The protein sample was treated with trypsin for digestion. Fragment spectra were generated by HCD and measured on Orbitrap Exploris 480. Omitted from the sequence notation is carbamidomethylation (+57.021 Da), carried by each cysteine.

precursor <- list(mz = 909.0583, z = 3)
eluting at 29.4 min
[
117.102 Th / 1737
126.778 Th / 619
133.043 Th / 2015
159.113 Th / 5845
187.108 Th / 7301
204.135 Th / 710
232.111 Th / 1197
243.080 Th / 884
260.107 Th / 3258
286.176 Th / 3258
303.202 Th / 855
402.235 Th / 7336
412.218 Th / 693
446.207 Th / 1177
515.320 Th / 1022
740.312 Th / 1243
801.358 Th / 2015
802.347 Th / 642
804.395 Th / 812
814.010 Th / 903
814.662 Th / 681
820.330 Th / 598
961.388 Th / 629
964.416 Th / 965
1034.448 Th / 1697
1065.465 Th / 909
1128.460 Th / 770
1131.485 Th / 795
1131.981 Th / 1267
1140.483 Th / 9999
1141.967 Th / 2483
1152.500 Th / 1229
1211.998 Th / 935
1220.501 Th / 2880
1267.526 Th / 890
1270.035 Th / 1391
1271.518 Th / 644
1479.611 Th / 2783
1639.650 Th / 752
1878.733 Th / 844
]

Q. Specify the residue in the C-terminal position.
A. K, lysine.

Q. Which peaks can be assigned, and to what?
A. {"imm(C(cam))": 133.043, "a2": 159.113, "b2": 187.108, "y2": 204.135, "int(VC-CO)": 232.111, "int(VC)": 260.107, "b3": 286.176, "y4": 402.235, "int(PDAK)": 412.218, "b4": 446.207, "y5": 515.320, "y13++": 740.312, "y7": 804.395, "y14++": 820.330, "b17++": 961.388, "y8": 964.416, "y18++": 1034.448, "y9": 1065.465, "y20-H2O++": 1131.485, "y20-NH3++": 1131.981, "y20++": 1140.483, "y10": 1152.500, "y21-NH3++": 1211.998, "y21++": 1220.501, "y11": 1267.526, "y22++": 1270.035, "y13": 1479.611, "y14": 1639.650}

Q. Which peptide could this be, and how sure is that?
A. SVVCPDAKTQCPDDSTCCELPTGK
Match confidence: almost certain
Other contenders: none close

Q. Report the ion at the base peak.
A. The annotation at m/z 1140.483 is y20++, which stands for the last 20 residues (PDAKTQCPDDSTCCELPTGK), charge 2+.

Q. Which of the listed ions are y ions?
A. y2, y4, y5, y7, y8, y9, y10, y11, y13, y14, y18, y20, y21 and y22.